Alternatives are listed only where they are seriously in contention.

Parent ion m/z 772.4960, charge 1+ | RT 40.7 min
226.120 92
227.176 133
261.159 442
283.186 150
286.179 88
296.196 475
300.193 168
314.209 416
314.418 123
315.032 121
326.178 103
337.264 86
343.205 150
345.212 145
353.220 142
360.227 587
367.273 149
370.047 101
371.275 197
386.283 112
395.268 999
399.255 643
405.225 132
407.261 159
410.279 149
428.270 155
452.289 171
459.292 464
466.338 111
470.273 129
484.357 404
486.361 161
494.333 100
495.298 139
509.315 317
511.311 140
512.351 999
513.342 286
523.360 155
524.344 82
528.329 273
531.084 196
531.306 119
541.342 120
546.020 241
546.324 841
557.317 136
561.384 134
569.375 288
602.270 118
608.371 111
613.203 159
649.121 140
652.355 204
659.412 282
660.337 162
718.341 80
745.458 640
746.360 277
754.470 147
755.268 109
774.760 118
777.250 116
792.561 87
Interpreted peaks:
- b2, 227.176
- y3, 261.159
- internal SVV, 286.179
- internal LSV, 300.193
- b3, 314.209
- y4-NH3, 343.205
- y4, 360.227
- b4-H2O, 395.268
- y5, 459.292
- a5, 484.357
- b5-H2O, 494.333
- b5, 512.351
- y6-H2O, 528.329
- y6, 546.324
- b6, 569.375
- b7-H2O, 608.371
- y7, 659.412
- prec-H2O, 754.470
Candidates, best first:
1. LLSVVGGK [0.99]
Modified residues: none | Formula: C35H65N9O10 | Monoisotopic mass: 771.4854 Da | Mass error: +4.3 ppm | Explained intensity: 46% | Bond coverage: 6 of 7 | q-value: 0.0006 | Precursor neutral mass: 771.489 Da | Residues the ladder does not order: G7-K8

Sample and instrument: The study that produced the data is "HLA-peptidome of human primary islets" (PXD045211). The sample under study is from Homo sapiens. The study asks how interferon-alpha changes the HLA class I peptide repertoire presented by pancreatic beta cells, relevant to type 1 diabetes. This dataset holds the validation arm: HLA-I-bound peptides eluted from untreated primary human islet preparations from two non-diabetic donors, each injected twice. Experimental condition: material: pancreatic islets; clinical group: non-diabetic donor; treatment: none (untreated); extract: HLA class I-bound peptides (W6/32 immunoprecipitation). The peptides were not produced by a protease digestion step. Run on timsTOF SCP.